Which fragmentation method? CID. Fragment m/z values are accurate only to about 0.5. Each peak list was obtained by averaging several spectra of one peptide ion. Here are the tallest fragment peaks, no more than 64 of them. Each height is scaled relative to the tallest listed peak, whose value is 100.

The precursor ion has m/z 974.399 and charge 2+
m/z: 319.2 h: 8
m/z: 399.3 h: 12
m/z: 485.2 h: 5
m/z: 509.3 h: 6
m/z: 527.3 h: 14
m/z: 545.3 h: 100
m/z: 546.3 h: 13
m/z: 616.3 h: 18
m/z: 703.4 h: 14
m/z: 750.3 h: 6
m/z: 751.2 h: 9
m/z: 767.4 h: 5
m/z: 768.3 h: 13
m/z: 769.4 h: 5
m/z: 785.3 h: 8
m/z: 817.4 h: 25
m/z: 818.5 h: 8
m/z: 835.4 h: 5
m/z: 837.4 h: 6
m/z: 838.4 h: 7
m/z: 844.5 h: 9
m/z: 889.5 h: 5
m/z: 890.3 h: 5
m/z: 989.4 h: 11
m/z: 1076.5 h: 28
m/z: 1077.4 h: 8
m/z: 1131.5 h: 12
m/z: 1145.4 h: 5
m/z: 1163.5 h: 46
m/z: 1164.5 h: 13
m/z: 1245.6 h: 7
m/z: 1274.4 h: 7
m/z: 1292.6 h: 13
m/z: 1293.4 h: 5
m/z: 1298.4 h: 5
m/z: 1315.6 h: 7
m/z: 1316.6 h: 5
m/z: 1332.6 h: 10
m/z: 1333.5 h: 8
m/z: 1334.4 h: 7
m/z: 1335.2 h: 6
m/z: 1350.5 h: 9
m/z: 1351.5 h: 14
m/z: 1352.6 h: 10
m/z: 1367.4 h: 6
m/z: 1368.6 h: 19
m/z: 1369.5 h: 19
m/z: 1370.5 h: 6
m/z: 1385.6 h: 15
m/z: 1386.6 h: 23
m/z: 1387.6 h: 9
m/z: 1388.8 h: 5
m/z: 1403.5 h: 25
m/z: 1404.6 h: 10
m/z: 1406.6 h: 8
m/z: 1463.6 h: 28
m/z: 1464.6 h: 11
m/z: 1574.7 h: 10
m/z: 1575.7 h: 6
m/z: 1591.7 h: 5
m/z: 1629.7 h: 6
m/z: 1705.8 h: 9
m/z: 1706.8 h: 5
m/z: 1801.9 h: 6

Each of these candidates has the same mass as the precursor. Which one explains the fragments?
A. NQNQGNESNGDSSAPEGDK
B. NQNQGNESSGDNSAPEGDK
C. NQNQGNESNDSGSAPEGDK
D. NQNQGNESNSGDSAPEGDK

B, i.e. NQNQGNESSGDNSAPEGDK.

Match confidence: 0.99
Fragment matches:
y3: 319.2
y5: 545.3
y6: 616.3
y7: 703.4
y8: 817.4
y10: 989.4
y11: 1076.5
y12: 1163.5
y13: 1292.6
y14: 1406.6
y15: 1463.6
y16: 1591.7
y17: 1705.8
b4: 485.2
b7: 785.3
b11: 1131.5
b12: 1245.6
b13: 1332.6
b14: 1403.5
b16: 1629.7
b18: 1801.9
y5-H2O: 527.3
y12-H2O: 1145.4
y13-H2O: 1274.4
y16-NH3: 1574.7
b7-H2O: 767.4
b7-NH3: 768.3
b13-NH3: 1315.6
b14-H2O: 1385.6
b14-NH3: 1386.6
y17-H2O++ or a8: 844.5
y5 iso1: 546.3
b7-NH3 iso1: 769.4
y8 iso1: 818.5
y11 iso1: 1077.4
y12 iso1: 1164.5
y13 iso1: 1293.4
b13-NH3 iso1: 1316.6
b13 iso1: 1333.5
b14-NH3 iso1: 1387.6
b14 iso1: 1404.6
y15 iso1: 1464.6
y16-NH3 iso1: 1575.7
y17 iso1: 1706.8